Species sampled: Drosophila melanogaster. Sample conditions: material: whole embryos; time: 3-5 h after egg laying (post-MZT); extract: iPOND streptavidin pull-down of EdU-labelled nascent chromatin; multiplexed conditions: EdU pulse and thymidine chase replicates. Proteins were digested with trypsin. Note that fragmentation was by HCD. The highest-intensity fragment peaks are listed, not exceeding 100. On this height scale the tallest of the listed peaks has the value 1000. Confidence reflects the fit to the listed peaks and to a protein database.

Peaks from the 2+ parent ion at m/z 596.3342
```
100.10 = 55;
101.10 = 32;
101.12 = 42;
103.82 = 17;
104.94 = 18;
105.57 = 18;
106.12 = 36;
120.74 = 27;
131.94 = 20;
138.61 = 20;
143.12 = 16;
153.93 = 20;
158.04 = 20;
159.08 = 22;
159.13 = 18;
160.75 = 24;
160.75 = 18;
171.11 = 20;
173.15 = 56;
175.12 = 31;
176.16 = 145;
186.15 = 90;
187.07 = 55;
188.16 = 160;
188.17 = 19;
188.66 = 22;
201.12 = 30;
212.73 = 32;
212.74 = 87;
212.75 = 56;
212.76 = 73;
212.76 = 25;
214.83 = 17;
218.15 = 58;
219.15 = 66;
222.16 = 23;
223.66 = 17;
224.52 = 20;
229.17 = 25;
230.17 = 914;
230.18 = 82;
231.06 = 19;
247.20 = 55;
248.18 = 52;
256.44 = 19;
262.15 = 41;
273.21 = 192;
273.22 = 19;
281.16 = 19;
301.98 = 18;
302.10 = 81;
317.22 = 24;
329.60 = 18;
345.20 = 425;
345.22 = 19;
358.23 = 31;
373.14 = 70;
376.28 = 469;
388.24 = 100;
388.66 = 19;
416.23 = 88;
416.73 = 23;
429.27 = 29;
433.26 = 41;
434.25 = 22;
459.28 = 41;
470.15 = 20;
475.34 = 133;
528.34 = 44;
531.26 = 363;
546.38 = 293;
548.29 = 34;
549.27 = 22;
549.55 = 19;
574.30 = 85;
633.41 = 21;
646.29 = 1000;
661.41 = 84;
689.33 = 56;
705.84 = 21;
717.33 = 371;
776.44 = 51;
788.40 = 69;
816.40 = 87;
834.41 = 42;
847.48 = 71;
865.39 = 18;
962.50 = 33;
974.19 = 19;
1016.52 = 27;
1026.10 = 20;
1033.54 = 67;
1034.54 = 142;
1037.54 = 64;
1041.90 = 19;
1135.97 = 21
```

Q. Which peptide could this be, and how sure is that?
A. (+229.16)-DADDAVK(+229.16)
Reliability: 0.99

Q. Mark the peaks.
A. 143.12 -> internal AV-CO | 159.08 -> internal AD-CO | 171.11 -> internal AV | 187.07 -> internal AD | 230.17 -> whole tag | 231.06 -> internal DD | 302.10 -> internal ADD | 345.20 -> b1 | 373.14 -> internal ADDA | 376.28 -> y1 | 388.24 -> a2 | 416.23 -> b2 | 475.34 -> y2 | 531.26 -> b3 | 546.38 -> y3 | 646.29 -> b4 | 661.41 -> y4 | 689.33 -> a5 | 717.33 -> b5 | 776.44 -> y5 | 788.40 -> a6 | 816.40 -> b6 | 847.48 -> y6

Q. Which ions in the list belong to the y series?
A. y1, y2, y3, y4, y5 and y6.

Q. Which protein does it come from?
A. LD40489p (SF2, Q9V3W7), residues 56 to 62.

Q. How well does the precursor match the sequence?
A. The deviation from the calculated m/z of 596.3347 is -0.9 ppm.